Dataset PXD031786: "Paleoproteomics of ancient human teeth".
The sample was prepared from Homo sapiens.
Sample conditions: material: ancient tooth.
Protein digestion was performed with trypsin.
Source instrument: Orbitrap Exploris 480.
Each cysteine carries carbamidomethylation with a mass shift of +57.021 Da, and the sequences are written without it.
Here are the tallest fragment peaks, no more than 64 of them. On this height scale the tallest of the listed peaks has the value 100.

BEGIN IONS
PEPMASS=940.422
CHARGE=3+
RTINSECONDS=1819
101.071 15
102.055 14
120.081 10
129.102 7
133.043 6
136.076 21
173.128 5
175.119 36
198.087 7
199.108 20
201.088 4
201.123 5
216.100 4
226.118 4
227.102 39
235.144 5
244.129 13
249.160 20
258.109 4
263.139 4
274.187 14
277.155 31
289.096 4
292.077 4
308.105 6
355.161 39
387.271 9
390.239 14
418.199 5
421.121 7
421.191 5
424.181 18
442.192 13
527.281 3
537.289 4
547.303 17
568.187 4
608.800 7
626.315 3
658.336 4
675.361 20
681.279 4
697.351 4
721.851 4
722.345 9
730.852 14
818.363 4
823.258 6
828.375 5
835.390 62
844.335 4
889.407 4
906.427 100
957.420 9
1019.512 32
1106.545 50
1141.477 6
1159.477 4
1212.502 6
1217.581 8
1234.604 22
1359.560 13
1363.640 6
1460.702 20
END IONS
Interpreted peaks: 175.119 is y1 +R; 274.187 is y2 +V; 387.271 is y3 +L; 547.303 is y4 +C; 675.361 is y5 +Q; 835.390 is y6 +C; 418.199 is y6++; 906.427 is y7 +A; 1019.512 is y8 +L; 1106.545 is y9 +S; 1234.604 is y10 +Q; 1363.640 is y11 +E; 1460.702 is y12 +P; 730.852 is y12++; 277.155 is b2 +YL; 390.239 is b3 +L; 828.375 is b6 +FCM; 957.420 is b7 +E; 1159.477 is b9 +N[Deamidated]S; 1359.560 is b11 +AE; 658.336 is y5-NH3; 818.363 is y6-NH3; 889.407 is y7-NH3; 1217.581 is y10-NH3; 608.800 is y10-H2O++; 721.851 is y12-H2O++; 722.345 is y12-NH3++; 1141.477 is b9-H2O; 1212.502 is b10-H2O; 249.160 is a2; 173.128 is int(SL-CO); 199.108 is int(EP-CO); 201.088 is int(AE); 201.123 is int(SL); 227.102 is int(EP); 258.109 is int(EQ); 289.096 is int(CQ); 292.077 is int(CM); 308.105 is int(FC); 355.161 is int(PEQ); 421.121 is int(CME); 421.191 is int(LFC); 442.192 is int(PEQS); 568.187 is int(FCME); 626.315 is int(PEQSLA); 101.071 is imm. Q; 102.055 is imm. E; 120.081 is imm. F; 133.043 is imm. C(cam); 136.076 is imm. Y
Rank 1: YLLFCMEN[Deamidated]SAEPEQSLACQCLVR (0.95)
Elemental formula: C119H187N31O40S4 | Monoisotopic mass: 2818.2434 Da | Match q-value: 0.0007 | Species: Bos taurus